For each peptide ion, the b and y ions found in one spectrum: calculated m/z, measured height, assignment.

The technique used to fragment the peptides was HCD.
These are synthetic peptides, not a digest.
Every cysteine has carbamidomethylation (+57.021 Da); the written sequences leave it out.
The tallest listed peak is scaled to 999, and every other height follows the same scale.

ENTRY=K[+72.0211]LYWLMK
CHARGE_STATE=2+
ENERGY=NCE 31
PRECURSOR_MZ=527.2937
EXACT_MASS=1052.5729
   Ion m/z     I(rel)        ion
--------------------------------
   147.113        575         y1
   278.153        503         y2
   289.162          3     y4(2+)
   314.207        387         b2
   332.179         22     b4(2+)
   370.694          5     y5(2+)
   391.237        329         y3
   427.236          6     y6(2+)
   477.271        254         b3
   577.317        286         y4
   663.350        122         b4
   740.380        999         y5
   776.434         69         b5
   853.464        318         y6
   907.475          5         b6
//

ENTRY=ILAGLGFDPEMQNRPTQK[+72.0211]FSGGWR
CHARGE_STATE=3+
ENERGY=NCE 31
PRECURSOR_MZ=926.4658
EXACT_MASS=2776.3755
   Ion m/z     I(rel)        ion
--------------------------------
   175.119         93         y1
   227.175        383         b2
   238.124          1     y4(2+)
   298.213         54         b3
   355.234        244         b4
   361.198          8         y2
   455.233         13     y7(2+)
   468.318         41         b5
   475.241         15         y4
   519.262          4     y8(2+)
   525.340          7         b6
   562.273         14         y5
   618.312          3    y10(2+)
   672.408          7         b7
   696.363          7    y11(2+)
   709.342         16         y6
   753.384         19    y12(2+)
   787.435         24         b8
   817.413         50    y13(2+)
   820.417         10    b15(2+)
   882.934         62    y14(2+)
   884.488          2         b9
   909.458         34         y7
   947.455         23    y15(2+)
   995.981        999    y16(2+)
  1013.530          2        b10
  1037.516          6         y8
  1053.495        157    y17(2+)
  1108.562          2    b19(2+)
  1127.029        117    y18(2+)
  1138.564          1         y9
  1144.571          2        b11
  1155.540        371    y19(2+)
  1212.082         46    y20(2+)
  1235.617         38        y10
  1240.592        116    y21(2+)
  1276.111        225    y22(2+)
  1332.653         41    y23(2+)
  1391.718          1        y11
//

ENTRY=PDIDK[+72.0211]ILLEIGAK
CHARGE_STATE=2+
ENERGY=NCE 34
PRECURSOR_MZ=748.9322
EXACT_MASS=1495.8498
   Ion m/z     I(rel)        ion
--------------------------------
   147.113        999         y1
   213.087        207         b2
   218.150        795         y2
   275.171        293         y3
   326.171         42         b3
   388.255        201         y4
   630.382         43         y6
  1109.609        498         b9
  1222.693        850        b10
  1350.751        462        b12
//

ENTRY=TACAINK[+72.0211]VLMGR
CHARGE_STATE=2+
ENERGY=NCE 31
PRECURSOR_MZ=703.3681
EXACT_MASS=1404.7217
   Ion m/z     I(rel)        ion
--------------------------------
   173.092        374         b2
   175.119        749         y1
   232.140        241         y2
   363.181        403         y3
   388.228         25     y6(2+)
   416.205         74     b7(2+)
   465.739         18     b8(2+)
   476.265        237         y4
   537.310         21     y9(2+)
   575.333        294         y5
   652.844         24    y11(2+)
   775.449        337         y6
   831.403         79         b7
   889.492        999         y7
  1002.576        497         y8
  1073.614        545         y9
  1231.617         33        b11
//

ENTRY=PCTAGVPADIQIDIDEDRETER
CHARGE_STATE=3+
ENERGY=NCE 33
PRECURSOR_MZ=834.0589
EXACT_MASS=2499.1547
   Ion m/z     I(rel)        ion
--------------------------------
   175.119        220         y1
   258.091        270         b2
   345.680         32     y5(2+)
   359.138         98         b3
   403.194         20     y6(2+)
   405.209         26         y3
   430.175         30         b4
   467.715         50     y7(2+)
   534.252         19         y4
   581.770        120     y9(2+)
   586.265         61         b6
   690.353         82         y5
   759.855         37    y12(2+)
   816.397        314    y13(2+)
   869.382         18         b9
   873.911         32    y14(2+)
   909.429         38    y15(2+)
   934.422         75         y7
   957.956        999    y16(2+)
  1007.490         65    y17(2+)
  1036.000        247    y18(2+)
  1071.519        153    y19(2+)
  1122.043        238    y20(2+)
  1162.533        104         y9
  1163.529         56    b21(2+)
  1202.058         68    y21(2+)
//